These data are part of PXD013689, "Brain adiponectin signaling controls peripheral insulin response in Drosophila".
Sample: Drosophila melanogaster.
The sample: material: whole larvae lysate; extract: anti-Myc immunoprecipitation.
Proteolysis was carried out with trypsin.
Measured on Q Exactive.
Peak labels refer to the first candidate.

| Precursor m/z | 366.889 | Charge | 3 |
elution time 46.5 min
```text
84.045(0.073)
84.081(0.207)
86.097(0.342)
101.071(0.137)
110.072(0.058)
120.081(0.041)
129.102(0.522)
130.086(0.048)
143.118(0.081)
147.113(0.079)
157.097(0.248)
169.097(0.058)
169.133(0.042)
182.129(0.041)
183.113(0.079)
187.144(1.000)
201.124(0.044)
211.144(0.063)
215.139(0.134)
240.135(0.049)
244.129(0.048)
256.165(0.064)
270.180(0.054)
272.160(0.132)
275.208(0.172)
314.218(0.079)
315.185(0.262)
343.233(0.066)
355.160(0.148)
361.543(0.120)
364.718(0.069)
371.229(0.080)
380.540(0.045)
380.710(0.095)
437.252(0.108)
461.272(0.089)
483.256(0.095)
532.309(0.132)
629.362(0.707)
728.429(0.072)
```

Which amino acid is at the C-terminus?
Lysine (K)

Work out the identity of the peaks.
147.113 is y1 +K, 275.208 is y2 +K, 461.272 is y4 +AD, 532.309 is y5 +A, 629.362 is y6 +P, 315.185 is y6++, 728.429 is y7 +V, 364.718 is y7++, 215.139 is b2 +TL, 272.160 is b3 +G, 371.229 is b4 +V, 129.102 is y1-H2O, 130.086 is y1-NH3, 187.144 is a2, 343.233 is a4, 157.097 is int. GV, 169.097 is int. PA, 240.135 is int. PAA, 244.129 is int. DK, 256.165 is int. GVV, 270.180 is int. LGV, 355.160 is int. PAAD, 483.256 is int. PAADK, 84.081 is Imm-K-NH3, 86.097 is Imm-L/I

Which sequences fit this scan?
- TLGVVPAADKK [very high, 99%]

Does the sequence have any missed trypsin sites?
The sequence shows 1: after K10.

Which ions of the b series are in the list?
b2, b3 and b4.

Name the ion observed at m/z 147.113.
The peak at m/z 147.113 comes from y1, that is, the last residue (K), charge 1+.